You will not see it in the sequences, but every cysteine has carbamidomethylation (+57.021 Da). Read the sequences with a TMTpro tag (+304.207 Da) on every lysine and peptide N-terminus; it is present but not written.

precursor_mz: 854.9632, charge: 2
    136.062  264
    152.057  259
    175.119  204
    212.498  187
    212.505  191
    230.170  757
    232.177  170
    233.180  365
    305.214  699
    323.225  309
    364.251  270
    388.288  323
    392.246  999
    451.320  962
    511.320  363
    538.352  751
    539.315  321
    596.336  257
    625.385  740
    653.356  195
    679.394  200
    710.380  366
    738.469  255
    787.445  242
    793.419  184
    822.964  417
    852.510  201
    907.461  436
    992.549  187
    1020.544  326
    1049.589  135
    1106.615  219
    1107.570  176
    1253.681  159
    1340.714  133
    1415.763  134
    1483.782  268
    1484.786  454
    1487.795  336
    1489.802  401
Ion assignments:
y1 +K 451.320
y2 +S 538.352
y3 +S 625.385
y4 +L 738.469
y5 +N 852.510
b1 +S 392.246
b2 +F 539.315
b3 +G 596.336
b4 +G 653.356
b5 +G 710.380
y8-CH4SO 1049.589
y9-CH4SO 1106.615
y10-CH4SO 1253.681
b6-CH4SO 793.419
b7-CH4SO 907.461
b8-CH4SO 1020.544
b9-CH4SO 1107.570
a1 364.251
a2 511.320
parent-CH4SO++ 822.964
tag ion 305.214
Peptide: SFGGGM[Oxidation]NLSSK (99%)
Modified residues: oxidation on M6; Chemical formula: C61[13C]14H123N15[15N]4O23S; Precursor error: +0.4 ppm; Explained intensity: 61%; Cleavages seen: 10 of 10; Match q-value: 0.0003; Taxon: Mus musculus; Neutral mass: 1707.912 Da

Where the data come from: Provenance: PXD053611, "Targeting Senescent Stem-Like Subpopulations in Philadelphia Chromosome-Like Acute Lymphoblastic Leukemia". In terms of species, the sample is from Mus musculus. Conditions of this sample: run type: fraction series; material: leukemia cells from xenograft; health: CRLF2-rearranged Ph-like B-cell acute lymphoblastic leukemia; treatment: ruxolitinib in vivo; extract: TiO2 phosphopeptide enrichment; mixed channels: ruxolitinib 0, 3, 7, 28, 56 days in two xenograft models; fraction: 20. Digest: trypsin. Note that the data were acquired on Q Exactive HF with HCD fragmentation.